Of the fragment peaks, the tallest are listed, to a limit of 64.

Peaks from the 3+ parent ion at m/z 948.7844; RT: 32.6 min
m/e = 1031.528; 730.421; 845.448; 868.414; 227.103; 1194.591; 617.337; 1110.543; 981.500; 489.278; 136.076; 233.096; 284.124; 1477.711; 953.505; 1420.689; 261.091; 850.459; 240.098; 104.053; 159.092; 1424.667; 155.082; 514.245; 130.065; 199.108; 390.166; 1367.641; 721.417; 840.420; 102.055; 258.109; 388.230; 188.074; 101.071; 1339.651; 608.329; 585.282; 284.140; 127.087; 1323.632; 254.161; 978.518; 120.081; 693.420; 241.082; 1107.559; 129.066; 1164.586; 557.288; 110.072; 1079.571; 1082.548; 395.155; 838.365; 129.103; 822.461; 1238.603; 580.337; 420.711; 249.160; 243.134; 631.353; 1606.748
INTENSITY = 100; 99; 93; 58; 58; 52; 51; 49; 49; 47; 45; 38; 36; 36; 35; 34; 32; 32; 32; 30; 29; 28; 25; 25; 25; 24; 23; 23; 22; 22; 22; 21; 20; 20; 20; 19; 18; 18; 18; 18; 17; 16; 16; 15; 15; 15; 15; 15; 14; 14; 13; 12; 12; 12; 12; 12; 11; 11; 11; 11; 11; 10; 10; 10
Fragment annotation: y(3) at 388.230, y(4) at 489.278, y(5) at 617.337, y(6) at 730.421, y(7) at 845.448, y(8) at 1031.528, y(9) at 1194.591, y(10) at 1323.632, y(11) at 1420.689, y(12) at 1477.711, y(13) at 1606.748, b(2) at 261.091, b(4) at 514.245, b(5) at 585.282, b(7) at 868.414, b(8) at 981.500, b(9) at 1110.543, b(10) at 1238.603, b(11) at 1367.641, b(12) at 1424.667, b(5)-H2O(2+) at 284.140, a(2) at 233.096, a(5) at 557.288, a(7) at 840.420, a(8) at 953.505, a(9) at 1082.548, a(11) at 1339.651, int(GP-CO) at 127.087, int(GP) at 155.082, int(EP-CO) at 199.108, int(EP) at 227.103, int(EQ-H2O) at 240.098, int(IE) at 243.134, int(PR) at 254.161, int(EQ) at 258.109, int(EGP) at 284.124, int(PEY) at 390.166, int(PRAPW) at 608.329, int(PRAPWI) at 721.417, immonium Q at 101.071, immonium E at 102.055, immonium M at 104.053, immonium Y at 136.076, immonium W at 159.092
Candidates, best first: {"MEPRAPWIEQEGPEYWDLQTRNV": 0.99}
Chemical formula: C127H186N34O39S
Calculated mass: 2843.3337 Da
Intensity explained: 83%
Cleavages seen: 17 of 22
Observed mass: 2843.331 Da
Order taken from the database: M1-E2, P3-R4, P6-W7, R21-V23

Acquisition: The sample originates from Homo sapiens. Sample conditions: strain: EBV-transformed B-lymphoblastoid cell line; material: cells; medium: RPMI with 10% fetal calf serum; extract: HLA-DQ bound peptides, anti-DQ affinity purification and acid elution; method: nano-LC C18, Q Exactive data-dependent acquisition, positive mode. Fragmentation used: HCD.